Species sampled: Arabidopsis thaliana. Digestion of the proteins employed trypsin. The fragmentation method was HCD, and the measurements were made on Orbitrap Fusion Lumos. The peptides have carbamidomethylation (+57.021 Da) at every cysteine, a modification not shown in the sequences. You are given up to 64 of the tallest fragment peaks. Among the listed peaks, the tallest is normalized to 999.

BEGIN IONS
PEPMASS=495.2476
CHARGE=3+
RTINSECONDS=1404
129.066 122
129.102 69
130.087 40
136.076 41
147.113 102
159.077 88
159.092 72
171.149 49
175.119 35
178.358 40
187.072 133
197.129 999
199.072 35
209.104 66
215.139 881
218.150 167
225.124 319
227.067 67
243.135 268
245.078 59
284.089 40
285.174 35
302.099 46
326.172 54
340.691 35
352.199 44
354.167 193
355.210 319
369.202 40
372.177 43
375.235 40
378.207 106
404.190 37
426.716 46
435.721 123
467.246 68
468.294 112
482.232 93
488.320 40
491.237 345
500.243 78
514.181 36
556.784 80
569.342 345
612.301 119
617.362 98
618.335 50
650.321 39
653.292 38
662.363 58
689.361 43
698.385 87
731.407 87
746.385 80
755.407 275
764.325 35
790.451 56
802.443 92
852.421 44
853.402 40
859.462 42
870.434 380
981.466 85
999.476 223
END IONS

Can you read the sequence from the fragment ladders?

For the precursor at m/z 495.2476 in charge state 3+, the neutral mass is 1482.721 Da.

The y-ion series, read from the C-terminus, with a start of 19.018 (water plus a proton):
y1 147.113: +128.095 = K
y2 218.150: +71.037 = A
y3 355.210: +137.060 = H
y4 468.294: +113.084 = L/I
y5 569.342: +101.048 = T
y6 698.385: +129.043 = E
y7 755.407: +57.022 = G
y8 870.434: +115.027 = D
y9 999.476: +129.042 = E
The last y ion falls 484.25 short of MH+, which corresponds to a gap (residues unknown)

b series read N-terminus first; origin at a proton (1.007):
b2 243.135: +242.128 = a gap that could be E + L/I, or K + N
b3 372.177: +129.042 = E

Across the two ladders, b 372.177 to the complement of y 999.476: 113.08 = L/I

These steps get as far as {242.128}ELEDGETLHAK, leaving the gaps open. L stands for leucine or isoleucine, which have the same mass.

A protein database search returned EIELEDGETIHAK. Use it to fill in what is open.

Gap 242.128 -> EI (242.127)
Calculated mass 1482.720 Da; observed 1482.721 Da.

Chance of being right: 99%
Ion assignments: 147.11 y1, 218.15 y2, 355.21 y3, 468.29 y4, 569.34 y5, 285.17 y5 2+, 698.39 y6, 755.41 y7, 378.21 y7 2+, 870.43 y8, 435.72 y8 2+, 999.48 y9, 500.24 y9 2+, 556.78 y10 2+, 243.14 b2, 372.18 b3, 129.10 y1-H2O, 130.09 y1-NH3, 340.69 y6-H2O 2+, 369.20 y7-H2O 2+, 852.42 y8-H2O, 853.40 y8-NH3, 426.72 y8-H2O 2+, 981.47 y9-H2O, 491.24 y9-H2O 2+, 612.30 y11-H2O 2+, 225.12 b2-H2O, 354.17 b3-H2O, 467.25 b4-H2O, 215.14 a2, 209.10 internal HA, 227.07 internal ED-H2O, 245.08 internal ED, 284.09 internal EDG-H2O, 302.10 internal EDG, 352.20 internal TIH
Further peaks fit a co-eluting peptide: DAGQELLSR [z=2] - 175.12 y1, 187.07 b2, 375.24 y3, 488.32 y4, 617.36 y5, 802.44 y7